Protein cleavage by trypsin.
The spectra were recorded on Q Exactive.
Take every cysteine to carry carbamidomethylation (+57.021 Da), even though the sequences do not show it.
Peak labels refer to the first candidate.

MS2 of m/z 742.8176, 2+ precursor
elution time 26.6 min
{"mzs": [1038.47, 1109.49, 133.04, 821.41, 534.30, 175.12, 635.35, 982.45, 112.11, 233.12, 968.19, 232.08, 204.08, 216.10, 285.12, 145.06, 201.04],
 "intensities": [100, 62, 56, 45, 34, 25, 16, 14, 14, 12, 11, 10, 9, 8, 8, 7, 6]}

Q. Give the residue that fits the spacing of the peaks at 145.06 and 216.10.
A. Difference 71.04, in line with alanine (A) (residue mass 71.04).

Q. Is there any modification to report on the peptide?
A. No modification to report.

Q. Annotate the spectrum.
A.
m/z 175.12: y1
m/z 534.30: y4
m/z 635.35: y5
m/z 821.41: y7
m/z 1038.47: y9
m/z 145.06: b2
m/z 216.10: b3
m/z 204.08: AC-CO internal
m/z 232.08: AC internal
m/z 133.04: C(cam) immonium

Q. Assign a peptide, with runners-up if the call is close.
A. SGACAGCGETPYVR 99%

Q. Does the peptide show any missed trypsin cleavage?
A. Missed sites: 0.

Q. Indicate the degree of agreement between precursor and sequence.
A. Against the calculated m/z of 742.8165, the error is +1.5 ppm.

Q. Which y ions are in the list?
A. y1, y4, y5, y7 and y9.

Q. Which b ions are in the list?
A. b2 and b3.